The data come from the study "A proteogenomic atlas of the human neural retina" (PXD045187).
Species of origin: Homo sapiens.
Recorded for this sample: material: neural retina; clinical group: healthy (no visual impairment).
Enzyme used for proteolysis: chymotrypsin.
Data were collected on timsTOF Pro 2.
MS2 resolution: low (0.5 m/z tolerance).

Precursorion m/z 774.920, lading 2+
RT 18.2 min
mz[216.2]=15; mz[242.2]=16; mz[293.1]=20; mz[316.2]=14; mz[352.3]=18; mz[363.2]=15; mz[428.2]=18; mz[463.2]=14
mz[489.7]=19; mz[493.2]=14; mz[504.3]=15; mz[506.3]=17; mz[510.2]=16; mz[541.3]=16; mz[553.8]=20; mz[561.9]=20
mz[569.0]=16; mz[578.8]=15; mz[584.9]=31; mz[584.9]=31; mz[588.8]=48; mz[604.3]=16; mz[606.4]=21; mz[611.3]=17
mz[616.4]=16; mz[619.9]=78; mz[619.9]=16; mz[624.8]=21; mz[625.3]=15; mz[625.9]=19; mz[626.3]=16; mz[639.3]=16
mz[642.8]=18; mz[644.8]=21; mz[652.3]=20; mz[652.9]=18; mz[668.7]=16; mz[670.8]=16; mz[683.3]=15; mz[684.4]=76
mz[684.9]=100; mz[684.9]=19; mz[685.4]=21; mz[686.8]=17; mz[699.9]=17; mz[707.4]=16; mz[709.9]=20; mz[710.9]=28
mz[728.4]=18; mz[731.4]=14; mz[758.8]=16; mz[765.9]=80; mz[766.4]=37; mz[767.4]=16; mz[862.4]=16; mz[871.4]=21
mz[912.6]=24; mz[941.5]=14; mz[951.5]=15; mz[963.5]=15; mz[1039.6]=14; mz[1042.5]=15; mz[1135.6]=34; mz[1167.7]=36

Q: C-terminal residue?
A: Y, tyrosine.

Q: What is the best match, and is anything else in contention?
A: SKVVQERLVQAEY, 99%

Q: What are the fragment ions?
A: {"y4": 510.2, "y8^2": 504.3, "y9": 1135.6, "y12^2": 731.4, "b2": 216.2, "b9": 1039.6, "b10": 1167.7, "b11^2": 619.9, "b12^2": 684.4, "y2-H2O": 293.1, "y4-NH3": 493.2, "precursor-H2O^2": 765.9}

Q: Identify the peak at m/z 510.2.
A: At m/z 510.2: y4, corresponding to the last 4 residues (QAEY), charge 1+.

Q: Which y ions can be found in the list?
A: y4, y8, y9 and y12.